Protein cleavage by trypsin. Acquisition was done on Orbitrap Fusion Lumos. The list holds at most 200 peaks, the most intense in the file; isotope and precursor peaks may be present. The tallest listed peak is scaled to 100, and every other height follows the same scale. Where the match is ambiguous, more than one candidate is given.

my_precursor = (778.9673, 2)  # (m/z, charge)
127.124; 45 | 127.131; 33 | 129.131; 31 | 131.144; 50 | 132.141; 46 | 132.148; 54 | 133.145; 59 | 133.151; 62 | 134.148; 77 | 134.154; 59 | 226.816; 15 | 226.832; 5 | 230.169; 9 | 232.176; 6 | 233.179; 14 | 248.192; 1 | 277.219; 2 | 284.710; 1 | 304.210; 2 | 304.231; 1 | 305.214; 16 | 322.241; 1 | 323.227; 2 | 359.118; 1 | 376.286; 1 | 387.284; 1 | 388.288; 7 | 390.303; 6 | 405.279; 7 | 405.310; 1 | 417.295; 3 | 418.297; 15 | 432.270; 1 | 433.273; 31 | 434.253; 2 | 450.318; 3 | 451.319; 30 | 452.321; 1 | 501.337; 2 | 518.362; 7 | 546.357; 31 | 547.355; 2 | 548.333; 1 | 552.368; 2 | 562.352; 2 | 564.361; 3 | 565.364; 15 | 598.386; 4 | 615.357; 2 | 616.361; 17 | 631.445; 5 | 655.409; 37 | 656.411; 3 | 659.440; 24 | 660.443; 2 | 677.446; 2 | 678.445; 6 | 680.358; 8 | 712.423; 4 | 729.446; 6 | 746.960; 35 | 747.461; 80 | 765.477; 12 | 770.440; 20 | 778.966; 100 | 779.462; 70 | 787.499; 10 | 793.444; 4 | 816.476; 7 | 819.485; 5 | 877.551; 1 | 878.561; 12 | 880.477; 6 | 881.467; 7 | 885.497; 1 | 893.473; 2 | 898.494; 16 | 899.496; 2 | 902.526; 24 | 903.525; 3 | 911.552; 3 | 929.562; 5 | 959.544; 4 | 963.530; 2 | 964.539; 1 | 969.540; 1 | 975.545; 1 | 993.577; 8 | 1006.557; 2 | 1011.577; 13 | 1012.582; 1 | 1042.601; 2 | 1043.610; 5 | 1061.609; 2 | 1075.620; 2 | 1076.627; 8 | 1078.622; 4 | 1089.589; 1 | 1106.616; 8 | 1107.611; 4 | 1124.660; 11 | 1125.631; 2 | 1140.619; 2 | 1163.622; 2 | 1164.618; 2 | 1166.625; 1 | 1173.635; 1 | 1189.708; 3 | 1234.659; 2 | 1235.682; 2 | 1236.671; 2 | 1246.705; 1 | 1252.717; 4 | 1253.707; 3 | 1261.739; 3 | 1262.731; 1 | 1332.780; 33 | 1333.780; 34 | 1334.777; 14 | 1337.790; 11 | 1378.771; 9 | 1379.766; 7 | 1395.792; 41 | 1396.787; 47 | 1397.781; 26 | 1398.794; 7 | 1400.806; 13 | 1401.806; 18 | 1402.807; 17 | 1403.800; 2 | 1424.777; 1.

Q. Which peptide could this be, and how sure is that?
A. [TMTpro]-QLIQDGFK[TMTpro]
Match confidence: 99%

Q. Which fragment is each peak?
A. 778.966 -> precursor++, 134.148 -> tag reporter, 779.462 -> precursor++ M+1, 133.151 -> tag reporter, 133.145 -> tag reporter, 134.154 -> tag reporter, 132.148 -> tag reporter, 131.144 -> tag reporter, 132.141 -> tag reporter, 127.124 -> tag reporter, 655.409 -> y3, 127.131 -> tag reporter, 129.131 -> tag reporter, 546.357 -> b2, 433.273 -> b1, 451.319 -> y1, 902.526 -> b5, 659.440 -> b3, 770.440 -> y4, 305.214 -> whole tag, 898.494 -> y5, 1011.577 -> y6, 1124.660 -> y7, 787.499 -> b4, 1106.616 -> b7, 881.467 -> y5-NH3, 518.362 -> a2, 405.279 -> a1, 880.477 -> y5-H2O, 631.445 -> a3, 959.544 -> b6, 1107.611 -> b7 M+1, 598.386 -> y2, 1078.622 -> a7, 656.411 -> y3 M+1, 903.525 -> b5 M+1, 547.355 -> b2 M+1, 899.496 -> y5 M+1, 660.443 -> b3 M+1, 885.497 -> b5-NH3, 452.321 -> y1 M+1, 1089.589 -> b7-NH3, 1012.582 -> y6 M+1

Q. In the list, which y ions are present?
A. y1, y2, y3, y4, y5, y6 and y7.

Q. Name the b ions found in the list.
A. b1, b2, b3, b4, b5, b6 and b7.

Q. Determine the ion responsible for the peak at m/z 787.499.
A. m/z 787.499, ion b4, the first 4 residues (QLIQ), charge 1+.

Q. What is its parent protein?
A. GTP cyclohydrolase FolE2 (folE2, Q6MKE9), residues 164 to 171.